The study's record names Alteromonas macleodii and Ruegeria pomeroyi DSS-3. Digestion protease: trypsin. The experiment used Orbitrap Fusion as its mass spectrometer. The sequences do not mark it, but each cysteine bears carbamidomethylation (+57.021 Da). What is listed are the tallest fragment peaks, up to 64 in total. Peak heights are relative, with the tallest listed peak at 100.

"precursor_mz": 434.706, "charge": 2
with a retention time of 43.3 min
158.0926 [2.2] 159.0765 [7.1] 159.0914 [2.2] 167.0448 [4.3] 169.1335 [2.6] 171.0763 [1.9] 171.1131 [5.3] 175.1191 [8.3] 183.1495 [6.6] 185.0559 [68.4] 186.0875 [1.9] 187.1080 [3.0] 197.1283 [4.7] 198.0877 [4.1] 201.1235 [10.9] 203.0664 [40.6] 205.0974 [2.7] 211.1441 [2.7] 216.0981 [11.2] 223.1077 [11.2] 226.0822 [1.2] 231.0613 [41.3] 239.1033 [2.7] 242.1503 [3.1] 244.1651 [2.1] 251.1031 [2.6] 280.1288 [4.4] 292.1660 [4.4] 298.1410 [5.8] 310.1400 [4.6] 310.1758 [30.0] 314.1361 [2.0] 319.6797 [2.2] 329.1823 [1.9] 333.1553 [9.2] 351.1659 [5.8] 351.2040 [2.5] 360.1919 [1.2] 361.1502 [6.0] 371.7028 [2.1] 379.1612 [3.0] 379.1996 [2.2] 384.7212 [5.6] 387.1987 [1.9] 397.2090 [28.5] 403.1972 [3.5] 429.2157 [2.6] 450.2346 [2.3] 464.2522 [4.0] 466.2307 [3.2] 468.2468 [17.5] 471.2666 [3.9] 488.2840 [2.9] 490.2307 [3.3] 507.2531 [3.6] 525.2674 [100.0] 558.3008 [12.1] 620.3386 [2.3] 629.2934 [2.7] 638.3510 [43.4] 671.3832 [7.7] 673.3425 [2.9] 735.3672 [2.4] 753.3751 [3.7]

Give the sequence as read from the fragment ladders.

For precursor m/z 434.706 and charge 2+: neutral mass 867.397 Da.

y-ion series, C-terminus onward, starting at 19.018 (water plus a proton):
y2 310.1758: +291.1580 = perhaps K + Y (order unknown)
y3 397.2090: +87.0332 = S
y4 468.2468: +71.0378 = A
y5 525.2674: +57.0206 = G
y6 638.3510: +113.0836 = L/I
y7 753.3751: +115.0241 = D
What remains between the final y ion and the whole peptide (MH+)? 115.03 = D

So far the sequence reads DDLGAS[291.1580 Da], with masses in place of the unread parts. Any L could be I.

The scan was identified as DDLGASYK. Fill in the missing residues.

The gap of 291.1580 is YK, calculated 291.158.
Total: 867.397 Da calculated, 867.397 Da from the precursor.

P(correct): 99%
Matched peaks: 310.1758 is y2; 397.2090 is y3; 468.2468 is y4; 525.2674 is y5; 638.3510 is y6; 319.6797 is y6²⁺; 753.3751 is y7; 231.0613 is b2; 292.1660 is y2-H2O; 379.1996 is y3-H2O; 450.2346 is y4-H2O; 507.2531 is y5-H2O; 620.3386 is y6-H2O; 735.3672 is y7-H2O; 203.0664 is a2; 159.0765 is internal AS; 171.1131 is internal LG; 198.0877 is internal GAS-H2O; 216.0981 is internal GAS; 223.1077 is internal SY-CO; 242.1503 is internal LGA; 251.1031 is internal SY; 329.1823 is internal LGAS; 379.1612 is internal GASY